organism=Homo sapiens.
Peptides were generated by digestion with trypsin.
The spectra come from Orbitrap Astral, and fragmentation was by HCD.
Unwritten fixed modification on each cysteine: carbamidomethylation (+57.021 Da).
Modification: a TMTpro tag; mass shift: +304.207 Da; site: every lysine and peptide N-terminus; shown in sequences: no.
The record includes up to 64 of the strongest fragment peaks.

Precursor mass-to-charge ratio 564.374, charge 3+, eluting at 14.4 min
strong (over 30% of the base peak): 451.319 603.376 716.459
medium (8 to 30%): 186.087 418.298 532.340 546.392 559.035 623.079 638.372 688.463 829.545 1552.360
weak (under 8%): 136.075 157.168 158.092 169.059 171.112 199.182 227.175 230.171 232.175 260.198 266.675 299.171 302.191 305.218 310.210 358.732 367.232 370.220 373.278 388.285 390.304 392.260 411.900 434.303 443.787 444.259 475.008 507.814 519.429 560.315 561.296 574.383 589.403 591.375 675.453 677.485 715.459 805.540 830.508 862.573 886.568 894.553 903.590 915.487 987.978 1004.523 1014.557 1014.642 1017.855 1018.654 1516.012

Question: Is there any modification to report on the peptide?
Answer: Nope.

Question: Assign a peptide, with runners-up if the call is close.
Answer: LNAILGQIIK - confident, 99%

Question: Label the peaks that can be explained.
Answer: 451.319 y(1); 677.485 y(3); 805.540 y(4); 862.573 y(5); 418.298 b(1); 532.340 b(2); 603.376 b(3); 716.459 b(4); 829.545 b(5); 886.568 b(6); 546.392 y(2)-H2O; 390.304 a(1); 688.463 a(4); 158.092 internal-NA-CO; 171.112 internal-LG; 186.087 internal-NA; 199.182 internal-IL-CO; 227.175 internal-IL; 299.171 internal-NAI

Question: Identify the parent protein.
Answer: Glutamate receptor 1 (GRIA1, P42261), residues 209 to 218.

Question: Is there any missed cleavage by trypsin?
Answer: It has none.

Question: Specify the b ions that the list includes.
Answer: b1, b2, b3, b4, b5 and b6.